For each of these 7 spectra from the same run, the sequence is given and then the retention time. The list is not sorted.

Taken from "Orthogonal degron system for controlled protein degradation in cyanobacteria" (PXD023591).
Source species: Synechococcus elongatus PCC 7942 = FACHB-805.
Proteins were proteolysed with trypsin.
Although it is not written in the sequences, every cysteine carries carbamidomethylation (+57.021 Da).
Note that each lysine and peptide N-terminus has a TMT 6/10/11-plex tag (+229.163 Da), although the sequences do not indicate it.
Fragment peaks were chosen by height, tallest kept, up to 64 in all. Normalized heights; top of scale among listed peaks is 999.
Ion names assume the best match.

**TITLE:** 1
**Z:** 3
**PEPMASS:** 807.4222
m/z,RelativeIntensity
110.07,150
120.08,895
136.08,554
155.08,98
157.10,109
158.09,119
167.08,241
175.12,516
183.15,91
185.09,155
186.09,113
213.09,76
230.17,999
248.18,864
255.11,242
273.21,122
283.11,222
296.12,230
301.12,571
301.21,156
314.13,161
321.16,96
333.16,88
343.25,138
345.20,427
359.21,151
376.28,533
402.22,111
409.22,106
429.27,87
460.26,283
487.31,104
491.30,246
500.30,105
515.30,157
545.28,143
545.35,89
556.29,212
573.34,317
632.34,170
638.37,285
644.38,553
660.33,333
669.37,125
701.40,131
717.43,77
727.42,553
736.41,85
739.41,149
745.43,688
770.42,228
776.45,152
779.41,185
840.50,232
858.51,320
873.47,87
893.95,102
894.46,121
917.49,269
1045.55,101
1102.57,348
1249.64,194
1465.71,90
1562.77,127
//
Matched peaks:
* 175.12 = y1
* 409.22 = y3
* 556.29 = y4
* 669.37 = y5
* 770.42 = y6
* 917.49 = y7
* 1045.55 = y8
* 1102.57 = y9
* 1249.64 = y10
* 1465.71 = y12
* 1562.77 = y13
* 359.21 = b1
* 460.26 = b2
* 573.34 = b3
* 644.38 = b4
* 745.43 = b5
* 858.51 = b6
* 158.09 = y1-NH3
* 321.16 = y2-NH3
* 727.42 = b5-H2O
* 840.50 = b6-H2O
* 545.35 = a3
* 717.43 = a5
* 157.10 = int PS-CO
* 167.08 = int PS-H2O
* 185.09 = int PS
* 186.09 = int GQ
* 296.12 = int PSE-H2O
* 314.13 = int PSE
* 333.16 = int FGQ
* 120.08 = imm. F
* 136.08 = imm. Y
* 230.17 = whole tag
Top hit: ETIATLPSEFGQFTIFAYR
Conf.: 90%
Eluted at 100.0 min

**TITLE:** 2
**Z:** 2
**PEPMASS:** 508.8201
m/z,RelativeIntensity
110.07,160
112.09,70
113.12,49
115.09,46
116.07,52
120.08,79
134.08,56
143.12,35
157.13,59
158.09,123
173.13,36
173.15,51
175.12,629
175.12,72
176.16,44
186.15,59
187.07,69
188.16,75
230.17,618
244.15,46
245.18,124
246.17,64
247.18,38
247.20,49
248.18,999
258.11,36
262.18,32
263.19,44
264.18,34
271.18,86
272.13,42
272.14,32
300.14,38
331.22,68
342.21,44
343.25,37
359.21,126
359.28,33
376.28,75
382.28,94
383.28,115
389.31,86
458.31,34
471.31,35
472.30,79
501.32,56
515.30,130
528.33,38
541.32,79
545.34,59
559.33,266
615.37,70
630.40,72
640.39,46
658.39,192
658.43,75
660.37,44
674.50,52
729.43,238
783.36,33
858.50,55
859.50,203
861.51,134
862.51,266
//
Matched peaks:
* 175.12 = y1
* 458.31 = y4
* 545.34 = y5
* 658.43 = y6
* 359.21 = b1
* 472.30 = b2
* 559.33 = b3
* 658.39 = b4
* 729.43 = b5
* 158.09 = y1-NH3
* 271.18 = y2-NH3
* 342.21 = y3-NH3
* 541.32 = b3-H2O
* 640.39 = b4-H2O
* 331.22 = a1
* 630.40 = a4
* 112.09 = imm. R-NH3
* 230.17 = whole tag
Top hit: ELSVALR
Conf.: 99%
Eluted at 42.9 min

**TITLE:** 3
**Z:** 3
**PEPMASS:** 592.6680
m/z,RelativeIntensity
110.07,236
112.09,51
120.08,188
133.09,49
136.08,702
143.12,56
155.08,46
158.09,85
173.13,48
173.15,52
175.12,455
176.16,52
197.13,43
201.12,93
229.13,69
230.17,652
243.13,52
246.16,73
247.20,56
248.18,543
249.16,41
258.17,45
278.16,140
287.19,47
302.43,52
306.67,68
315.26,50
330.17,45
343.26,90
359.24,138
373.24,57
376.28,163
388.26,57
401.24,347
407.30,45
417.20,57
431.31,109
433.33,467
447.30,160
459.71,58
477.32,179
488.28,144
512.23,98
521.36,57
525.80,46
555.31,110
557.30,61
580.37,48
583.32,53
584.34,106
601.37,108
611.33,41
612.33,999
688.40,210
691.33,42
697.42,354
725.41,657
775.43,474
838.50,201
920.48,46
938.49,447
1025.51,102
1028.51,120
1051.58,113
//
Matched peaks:
* 175.12 = y1
* 246.16 = y2
* 359.24 = y3
* 488.28 = y4
* 601.37 = y5
* 688.40 = y6
* 775.43 = y7
* 938.49 = y8
* 1051.58 = y9
* 287.19 = b1
* 401.24 = b2
* 555.31 = b4
* 612.33 = b5
* 725.41 = b6
* 838.50 = b7
* 158.09 = y1-NH3
* 229.13 = y2-NH3
* 584.34 = y5-NH3
* 920.48 = y8-H2O
* 373.24 = a2
* 697.42 = a6
* 155.08 = int PG
* 173.13 = int SI-CO
* 201.12 = int SI
* 243.13 = int IE
* 330.17 = int SIE
* 417.20 = int SSIE
* 112.09 = imm. R-NH3
* 136.08 = imm. Y
* 230.17 = whole tag
Top hit: GNPGGLLYSSIEIAR
Conf.: 99%
Eluted at 70.0 min

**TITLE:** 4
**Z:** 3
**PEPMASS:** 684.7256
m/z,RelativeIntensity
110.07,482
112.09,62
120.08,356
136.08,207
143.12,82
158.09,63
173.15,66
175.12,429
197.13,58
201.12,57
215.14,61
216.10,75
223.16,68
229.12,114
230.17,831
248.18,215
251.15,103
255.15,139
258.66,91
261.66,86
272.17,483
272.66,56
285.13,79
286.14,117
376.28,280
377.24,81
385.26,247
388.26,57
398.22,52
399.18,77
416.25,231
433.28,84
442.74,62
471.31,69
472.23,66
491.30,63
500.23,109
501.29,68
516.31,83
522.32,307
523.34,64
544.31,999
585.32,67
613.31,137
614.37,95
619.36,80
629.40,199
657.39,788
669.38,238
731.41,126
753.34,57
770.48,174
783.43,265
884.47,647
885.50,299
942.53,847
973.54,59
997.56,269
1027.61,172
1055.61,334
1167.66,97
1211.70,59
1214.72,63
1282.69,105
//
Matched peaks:
* 175.12 = y1
* 272.17 = y2
* 385.26 = y3
* 522.32 = y4
* 261.66 = y4²⁺
* 669.38 = y5
* 783.43 = y6
* 884.47 = y7
* 442.74 = y7²⁺
* 997.56 = y8
* 1167.66 = y10
* 1282.69 = y11
* 416.25 = b1
* 544.31 = b2
* 657.39 = b3
* 770.48 = b4
* 885.50 = b5
* 942.53 = b6
* 1055.61 = b7
* 158.09 = y1-NH3
* 255.15 = y2-NH3
* 388.26 = a1
* 516.31 = a2
* 629.40 = a3
* 1027.61 = a7
* 197.13 = int IT-H2O
* 201.12 = int ID-CO
* 215.14 = int IT
* 216.10 = int TN
* 223.16 = int HL-CO
* 229.12 = int ID
* 251.15 = int HL
* 285.13 = int FH
* 286.14 = int IDG
* 398.22 = int FHL
* 399.18 = int NFH
* 500.23 = int TNFH
* 110.07 = imm. H
* 112.09 = imm. R-NH3
* 120.08 = imm. F
* 230.17 = whole tag
Top hit: WQIIDGLITNFHLPR
Conf.: 99%
Eluted at 96.8 min

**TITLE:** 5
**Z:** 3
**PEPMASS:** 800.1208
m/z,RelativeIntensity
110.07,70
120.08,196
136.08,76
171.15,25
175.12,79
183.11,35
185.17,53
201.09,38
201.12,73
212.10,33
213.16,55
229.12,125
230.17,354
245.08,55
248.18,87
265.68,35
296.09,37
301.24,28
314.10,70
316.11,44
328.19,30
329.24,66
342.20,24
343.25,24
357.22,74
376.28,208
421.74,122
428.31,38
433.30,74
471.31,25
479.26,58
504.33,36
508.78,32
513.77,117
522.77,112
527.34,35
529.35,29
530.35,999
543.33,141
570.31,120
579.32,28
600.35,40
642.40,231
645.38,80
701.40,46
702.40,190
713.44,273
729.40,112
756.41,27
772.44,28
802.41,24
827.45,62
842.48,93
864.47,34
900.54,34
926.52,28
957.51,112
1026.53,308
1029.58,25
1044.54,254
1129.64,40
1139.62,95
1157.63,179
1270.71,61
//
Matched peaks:
* 376.28 = y1
* 433.30 = y2
* 530.35 = y3
* 265.68 = y3²⁺
* 645.38 = y4
* 702.40 = y5
* 900.54 = y7
* 1029.58 = y8
* 329.24 = b1
* 428.31 = b2
* 543.33 = b3
* 642.40 = b4
* 713.44 = b5
* 842.48 = b6
* 957.51 = b7
* 1044.54 = b8
* 1157.63 = b9
* 1270.71 = b10
* 1026.53 = b8-H2O
* 1139.62 = b9-H2O
* 301.24 = a1
* 1129.64 = a9
* 183.11 = int SL-H2O
* 185.17 = int IV-CO
* 201.09 = int AE
* 201.12 = int SL
* 213.16 = int IV
* 229.12 = int VE
* 245.08 = int ED
* 316.11 = int AED
* 328.19 = int VEV
* 342.20 = int IVE
* 230.17 = whole tag
Top hit: VVDVAEDSLIVEVVGDPGK
Conf.: 99%
Eluted at 94.8 min

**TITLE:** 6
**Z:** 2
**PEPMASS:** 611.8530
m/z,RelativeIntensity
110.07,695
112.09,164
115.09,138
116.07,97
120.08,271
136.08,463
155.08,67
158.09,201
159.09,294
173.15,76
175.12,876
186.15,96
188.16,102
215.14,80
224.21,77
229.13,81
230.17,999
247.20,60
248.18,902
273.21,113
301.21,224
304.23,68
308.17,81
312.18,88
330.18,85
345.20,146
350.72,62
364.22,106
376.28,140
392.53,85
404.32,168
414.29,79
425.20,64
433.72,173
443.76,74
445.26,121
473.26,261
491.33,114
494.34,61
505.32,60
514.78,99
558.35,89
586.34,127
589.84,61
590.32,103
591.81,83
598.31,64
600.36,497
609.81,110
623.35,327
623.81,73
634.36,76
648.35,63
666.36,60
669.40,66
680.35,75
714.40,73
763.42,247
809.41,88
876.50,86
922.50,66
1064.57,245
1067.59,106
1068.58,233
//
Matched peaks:
* 175.12 = y1
* 623.35 = y5
* 312.18 = y5²⁺
* 809.41 = y7
* 922.50 = y8
* 301.21 = b1
* 414.29 = b2
* 600.36 = b4
* 763.42 = b5
* 876.50 = b6
* 158.09 = y1-NH3
* 229.13 = y2-NH3
* 330.18 = y3-NH3
* 273.21 = a1
* 112.09 = imm. R-NH3
* 136.08 = imm. Y
* 230.17 = whole tag
Top hit: AIADYITAR
Conf.: 99%
Eluted at 52.5 min

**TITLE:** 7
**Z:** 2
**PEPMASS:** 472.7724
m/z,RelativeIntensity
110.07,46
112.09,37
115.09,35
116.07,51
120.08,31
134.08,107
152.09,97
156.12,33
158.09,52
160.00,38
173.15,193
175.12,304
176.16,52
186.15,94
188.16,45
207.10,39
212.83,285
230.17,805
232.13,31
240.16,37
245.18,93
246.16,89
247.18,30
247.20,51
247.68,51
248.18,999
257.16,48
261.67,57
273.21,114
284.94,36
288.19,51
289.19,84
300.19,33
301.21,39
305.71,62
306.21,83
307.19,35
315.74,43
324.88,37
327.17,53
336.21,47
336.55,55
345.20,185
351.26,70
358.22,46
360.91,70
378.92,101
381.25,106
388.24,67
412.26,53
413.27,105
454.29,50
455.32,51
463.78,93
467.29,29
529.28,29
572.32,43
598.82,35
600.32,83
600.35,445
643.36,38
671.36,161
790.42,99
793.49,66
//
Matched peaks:
* 175.12 = y1
* 600.35 = y6
* 345.20 = b1
* 529.28 = b3
* 600.32 = b4
* 671.36 = b5
* 158.09 = y1-NH3
* 257.16 = y2-NH3
* 572.32 = a4
* 643.36 = a5
* 112.09 = imm. R-NH3
* 230.17 = whole tag
Top hit: DPSAAVR
Conf.: 95%
Eluted at 20.2 min